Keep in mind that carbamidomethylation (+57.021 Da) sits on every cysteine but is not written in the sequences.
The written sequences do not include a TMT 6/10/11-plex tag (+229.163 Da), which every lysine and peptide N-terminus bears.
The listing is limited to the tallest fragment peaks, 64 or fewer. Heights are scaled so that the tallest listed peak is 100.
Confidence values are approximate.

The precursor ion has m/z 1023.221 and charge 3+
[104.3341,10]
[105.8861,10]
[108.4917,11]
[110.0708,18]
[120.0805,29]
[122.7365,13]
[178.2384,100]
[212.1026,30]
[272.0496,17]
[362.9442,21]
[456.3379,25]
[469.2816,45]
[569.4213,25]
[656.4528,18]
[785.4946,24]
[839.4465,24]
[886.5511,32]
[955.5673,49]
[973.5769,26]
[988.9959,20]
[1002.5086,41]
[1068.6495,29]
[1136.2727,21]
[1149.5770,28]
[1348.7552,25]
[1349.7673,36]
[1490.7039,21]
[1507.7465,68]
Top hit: LILSETSIFDVLPNFFYHSNQVVR - 90%
Modifications: only the fixed ones | Bonds covered: 11 of 23 | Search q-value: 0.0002 | From protein: Acetyl-CoA carboxylase 1 (ACACA, A0ABI8ACI9) | Position in protein: 1162-1185 | Neutral mass: 3066.641 Da | Order not fixed by the main ion series: L1-I2, I8-D10, V11-L12, P13-F15, H18-R24
Matched peaks:
110.0708	Imm-H
120.0805	Imm-F
212.1026	int. PN
456.3379	b2
569.4213	b3
656.4528	b4
785.4946	b5
839.4465	y7
886.5511	b6
955.5673	b7-H2O
973.5769	b7
1002.5086	y8
1068.6495	b8-H2O
1149.5770	y9
1348.7552	b10
1349.7673	b10 M+1
1490.7039	y12-NH3
1507.7465	y12

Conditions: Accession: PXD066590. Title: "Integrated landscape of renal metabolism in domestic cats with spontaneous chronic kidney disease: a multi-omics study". The sample originates from Felis catus. Sample conditions: material: kidney medulla. Digested with trypsin. The measurements were made on Orbitrap Fusion Lumos.